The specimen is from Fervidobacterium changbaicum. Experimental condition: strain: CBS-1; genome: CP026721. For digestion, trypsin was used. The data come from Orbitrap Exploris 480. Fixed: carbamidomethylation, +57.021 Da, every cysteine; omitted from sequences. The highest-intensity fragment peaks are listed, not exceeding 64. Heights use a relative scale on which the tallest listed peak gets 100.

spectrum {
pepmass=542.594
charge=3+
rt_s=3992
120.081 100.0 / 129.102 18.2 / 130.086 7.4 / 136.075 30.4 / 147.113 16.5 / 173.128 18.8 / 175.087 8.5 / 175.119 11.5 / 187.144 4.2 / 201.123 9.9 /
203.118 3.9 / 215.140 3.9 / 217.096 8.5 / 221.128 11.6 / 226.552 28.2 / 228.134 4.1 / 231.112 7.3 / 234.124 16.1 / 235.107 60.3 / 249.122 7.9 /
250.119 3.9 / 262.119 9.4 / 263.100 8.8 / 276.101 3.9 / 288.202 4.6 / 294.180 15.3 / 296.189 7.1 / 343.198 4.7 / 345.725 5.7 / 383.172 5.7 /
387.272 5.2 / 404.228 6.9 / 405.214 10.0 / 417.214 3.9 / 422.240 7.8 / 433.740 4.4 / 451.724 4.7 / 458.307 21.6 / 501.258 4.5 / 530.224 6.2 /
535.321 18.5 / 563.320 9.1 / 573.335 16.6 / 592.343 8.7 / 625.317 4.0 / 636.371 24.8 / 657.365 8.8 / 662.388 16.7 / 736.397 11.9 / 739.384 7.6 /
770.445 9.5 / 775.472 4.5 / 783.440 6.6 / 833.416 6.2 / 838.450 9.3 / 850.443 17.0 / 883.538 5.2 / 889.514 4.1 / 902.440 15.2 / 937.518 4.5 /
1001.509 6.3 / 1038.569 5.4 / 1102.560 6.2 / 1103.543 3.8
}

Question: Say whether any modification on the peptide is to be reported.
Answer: Yes, it is modified: oxidation on M8.

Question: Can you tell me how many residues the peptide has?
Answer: The peptide has 13 residues.

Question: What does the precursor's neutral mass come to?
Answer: The m/z less the proton mass (1.00728), all multiplied by 3, is 1624.760 Da.

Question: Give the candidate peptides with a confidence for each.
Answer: DFNFTVYM(ox)GPYKK
Estimated probability: 99%
Other contenders: nothing close

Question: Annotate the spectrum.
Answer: 120.081 immonium F; 129.102 y1-H2O; 130.086 y1-NH3; 136.075 immonium Y; 147.113 y1; 235.107 a2; 263.100 b2; 417.214 y10^3; 451.724 y7^2; 501.258 y8^2; 535.321 y4; 592.343 y5; 625.317 y10^2; 739.384 y6; 902.440 y7; 1001.509 y8; 1102.560 y9